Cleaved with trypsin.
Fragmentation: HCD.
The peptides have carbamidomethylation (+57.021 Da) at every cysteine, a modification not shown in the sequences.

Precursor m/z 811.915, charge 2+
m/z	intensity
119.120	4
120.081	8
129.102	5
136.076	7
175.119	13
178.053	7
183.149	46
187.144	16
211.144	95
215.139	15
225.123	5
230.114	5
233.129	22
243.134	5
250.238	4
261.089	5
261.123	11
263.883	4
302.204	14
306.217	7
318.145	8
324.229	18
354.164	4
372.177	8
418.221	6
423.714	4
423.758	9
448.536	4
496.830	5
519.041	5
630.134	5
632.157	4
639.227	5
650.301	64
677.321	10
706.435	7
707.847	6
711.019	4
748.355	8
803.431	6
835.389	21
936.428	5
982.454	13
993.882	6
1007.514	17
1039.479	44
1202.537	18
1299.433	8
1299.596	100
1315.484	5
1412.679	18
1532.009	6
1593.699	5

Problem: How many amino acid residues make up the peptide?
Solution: The peptide has 14 residues.

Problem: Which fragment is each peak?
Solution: 120.081: F immonium | 136.076: Y immonium | 175.119: y1 | 183.149: a2 | 211.144: b2 | 233.129: int PY-CO | 261.123: int PY | 306.217: b3-H2O | 318.145: int PYG | 324.229: b3 | 418.221: y3 | 650.301: y11++ | 677.321: y5 | 748.355: y6 | 835.389: y7 | 982.454: y8 | 1039.479: y9 | 1202.537: y10 | 1299.596: y11 | 1412.679: y12

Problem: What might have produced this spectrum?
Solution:
#1 LPLPYGFSAMQGWR (confidence 99%)

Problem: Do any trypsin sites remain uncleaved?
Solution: None present.

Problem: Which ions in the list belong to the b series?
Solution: b2 and b3.

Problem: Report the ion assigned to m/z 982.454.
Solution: What appears at m/z 982.454 is y8, namely the last 8 residues (FSAMQGWR), charge 1+.

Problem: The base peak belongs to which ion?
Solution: The ion y11 gives the peak at m/z 1299.596; it corresponds to the last 11 residues (PYGFSAMQGWR), charge 1+.